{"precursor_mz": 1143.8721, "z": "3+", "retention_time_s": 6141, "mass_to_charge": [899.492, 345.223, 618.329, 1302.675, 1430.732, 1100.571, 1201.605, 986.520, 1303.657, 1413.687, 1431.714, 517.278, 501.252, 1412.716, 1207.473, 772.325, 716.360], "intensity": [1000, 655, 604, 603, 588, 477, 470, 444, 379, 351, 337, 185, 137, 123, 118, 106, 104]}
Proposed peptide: MLQQYNTYWSNIDDNIQTTNSPAITGDGIR (very likely, 90%)
Molecular formula: C147H225N41O52S
Mass error: +0.1 ppm
Matched intensity: 84%
Bonds covered: 10 of 29
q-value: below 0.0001
Protein match: Urocanate reductase (urdA, Q8DW88)
Residues: 547-576
Order taken from the database: M1-Q4, Y5-I16, P22-I24, G26-D27, G28-R30
Annotated peaks: y3 = 345.223; b4 = 501.252; y5 = 517.278; y6 = 618.329; y9 = 899.492; y10 = 986.520; y11 = 1100.571; y12 = 1201.605; y13 = 1302.675; y14-H2O = 1412.716; y14-NH3 = 1413.687; y14 = 1430.732

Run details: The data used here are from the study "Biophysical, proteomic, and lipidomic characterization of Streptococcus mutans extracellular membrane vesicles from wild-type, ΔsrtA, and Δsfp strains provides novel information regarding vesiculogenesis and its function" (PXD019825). Sample source (organism): Streptococcus mutans serotype C. Sample conditions: material: cytoplasmic membrane; medium: Terleckyj defined medium; genotype: srtA deletion. Proteins were subjected to digestion with trypsin. Instrument used: Q Exactive HF.